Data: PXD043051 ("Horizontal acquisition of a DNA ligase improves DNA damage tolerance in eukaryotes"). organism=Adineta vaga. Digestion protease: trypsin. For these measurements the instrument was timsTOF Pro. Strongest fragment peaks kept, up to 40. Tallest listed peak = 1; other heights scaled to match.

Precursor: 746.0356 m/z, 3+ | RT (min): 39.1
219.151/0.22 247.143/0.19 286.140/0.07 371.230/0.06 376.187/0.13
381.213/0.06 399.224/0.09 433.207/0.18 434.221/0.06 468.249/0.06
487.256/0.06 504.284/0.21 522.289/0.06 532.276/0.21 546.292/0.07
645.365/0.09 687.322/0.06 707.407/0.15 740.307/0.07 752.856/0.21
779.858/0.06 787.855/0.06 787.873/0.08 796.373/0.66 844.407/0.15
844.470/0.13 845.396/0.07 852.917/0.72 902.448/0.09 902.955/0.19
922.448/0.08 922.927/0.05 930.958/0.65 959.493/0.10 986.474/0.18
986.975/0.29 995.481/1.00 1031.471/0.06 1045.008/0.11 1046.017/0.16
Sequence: FVEGVISNNTTDDHGKEFVK, probability 0.99
Monoisotopic mass: 2235.0808 Da; Precursor error: +1.9 ppm; Intensity explained: 84%; Bond coverage: 11 of 19
Ions assigned:
219.151/0.22[a(2)] 247.143/0.19[b(2)] 286.140/0.07[int VEG] 371.230/0.06[unassigned] 376.187/0.13[b(3)]
381.213/0.06[unassigned] 399.224/0.09[int EGVI] 433.207/0.18[b(4)] 434.221/0.06[unassigned] 468.249/0.06[unassigned]
487.256/0.06[unassigned] 504.284/0.21[y(4)-H2O] 522.289/0.06[y(4)] 532.276/0.21[b(5)] 546.292/0.07[unassigned]
645.365/0.09[b(6)] 687.322/0.06[y(12)-NH3 2+] 707.407/0.15[y(6)] 740.307/0.07[unassigned] 752.856/0.21[y(13) 2+]
779.858/0.06[unassigned] 787.855/0.06[y(14)-NH3 2+] 787.873/0.08[unassigned] 796.373/0.66[y(14) 2+] 844.407/0.15[y(15)-NH3 2+]
844.470/0.13[y(7)] 845.396/0.07[unassigned] 852.917/0.72[y(15) 2+] 902.448/0.09[y(16) 2+] 902.955/0.19[unassigned]
922.448/0.08[y(17)-NH3 2+] 922.927/0.05[unassigned] 930.958/0.65[y(17) 2+] 959.493/0.10[y(8)] 986.474/0.18[y(18)-H2O 2+]
986.975/0.29[y(18)-NH3 2+] 995.481/1.00[y(18) 2+] 1031.471/0.06[unassigned] 1045.008/0.11[y(19) 2+] 1046.017/0.16[unassigned]